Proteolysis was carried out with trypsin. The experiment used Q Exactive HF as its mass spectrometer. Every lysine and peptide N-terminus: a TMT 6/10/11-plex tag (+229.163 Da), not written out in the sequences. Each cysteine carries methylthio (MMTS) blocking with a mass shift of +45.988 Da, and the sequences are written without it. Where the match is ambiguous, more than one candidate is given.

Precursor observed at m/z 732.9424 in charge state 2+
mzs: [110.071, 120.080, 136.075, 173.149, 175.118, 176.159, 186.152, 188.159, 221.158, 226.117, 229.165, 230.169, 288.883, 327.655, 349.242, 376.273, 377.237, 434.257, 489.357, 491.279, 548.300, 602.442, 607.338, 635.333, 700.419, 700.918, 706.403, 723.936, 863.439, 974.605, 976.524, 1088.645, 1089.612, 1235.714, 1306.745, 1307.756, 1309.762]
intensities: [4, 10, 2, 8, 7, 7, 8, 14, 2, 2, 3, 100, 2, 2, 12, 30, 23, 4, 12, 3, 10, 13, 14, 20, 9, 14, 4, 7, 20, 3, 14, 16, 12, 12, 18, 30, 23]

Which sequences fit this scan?
FGGGSVELLK
ID confidence: secure

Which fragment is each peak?
376.273 [y1]; 489.357 [y2]; 602.442 [y3]; 974.605 [y7]; 1088.645 [y9]; 377.237 [b1]; 434.257 [b2]; 491.279 [b3]; 548.300 [b4]; 635.333 [b5]; 863.439 [b7]; 976.524 [b8]; 1089.612 [b9]; 349.242 [a1]; 607.338 [a5]; 723.936 [parent-H2O²⁺]; 120.080 [imm(F)]; 230.169 [tag ion]

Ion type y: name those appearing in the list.
y1, y2, y3, y7 and y9.

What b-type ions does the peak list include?
b1, b2, b3, b4, b5, b7, b8 and b9.

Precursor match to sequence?
Calculated m/z: 732.9450; error: -3.5 ppm.